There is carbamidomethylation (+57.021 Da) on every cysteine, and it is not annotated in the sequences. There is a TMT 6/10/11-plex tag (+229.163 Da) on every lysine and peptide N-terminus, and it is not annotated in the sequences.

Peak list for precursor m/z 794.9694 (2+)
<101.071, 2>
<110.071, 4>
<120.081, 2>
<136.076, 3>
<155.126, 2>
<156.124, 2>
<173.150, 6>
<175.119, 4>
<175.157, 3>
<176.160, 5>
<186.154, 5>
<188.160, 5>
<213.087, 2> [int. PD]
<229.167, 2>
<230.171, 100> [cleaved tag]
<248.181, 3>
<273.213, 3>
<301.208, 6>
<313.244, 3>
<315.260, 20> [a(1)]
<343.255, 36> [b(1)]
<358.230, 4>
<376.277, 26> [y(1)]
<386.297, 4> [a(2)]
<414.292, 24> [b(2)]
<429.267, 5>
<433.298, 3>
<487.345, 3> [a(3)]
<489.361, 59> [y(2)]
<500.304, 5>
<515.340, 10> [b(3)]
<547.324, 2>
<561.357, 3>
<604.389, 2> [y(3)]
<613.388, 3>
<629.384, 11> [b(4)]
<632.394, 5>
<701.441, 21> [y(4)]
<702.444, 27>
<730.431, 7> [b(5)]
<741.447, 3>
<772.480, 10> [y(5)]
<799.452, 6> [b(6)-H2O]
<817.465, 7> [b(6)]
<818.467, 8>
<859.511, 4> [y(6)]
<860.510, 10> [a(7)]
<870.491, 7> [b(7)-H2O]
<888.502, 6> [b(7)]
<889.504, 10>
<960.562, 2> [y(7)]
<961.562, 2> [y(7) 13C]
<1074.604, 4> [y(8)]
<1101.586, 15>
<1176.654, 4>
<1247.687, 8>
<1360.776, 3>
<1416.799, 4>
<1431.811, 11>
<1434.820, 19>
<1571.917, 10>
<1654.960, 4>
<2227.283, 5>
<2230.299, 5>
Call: LATNTSAPDLK, probability 0.99
Explained intensity: 63%; Backbone bonds with an ion: 10 of 10; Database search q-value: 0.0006; Species: Homo sapiens

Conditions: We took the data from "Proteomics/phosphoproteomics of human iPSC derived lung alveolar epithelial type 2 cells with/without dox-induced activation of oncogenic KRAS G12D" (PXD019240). This one is from Homo sapiens. Conditions of this sample: strain: iPSC line with NKX2-1 GFP and SFTPC tdTomato reporters; material: iPSC-derived alveolar epithelial type 2 cells; genotype: doxycycline-inducible KRAS G12D in AAVS1; extract: whole proteome; tmt mix: doxycycline vs vehicle. Digestion of the proteins employed trypsin. Note that the instrument was Q Exactive HF-X. Multiply charged fragments may be listed at their singly charged m/z, since the data were charge-deconvoluted.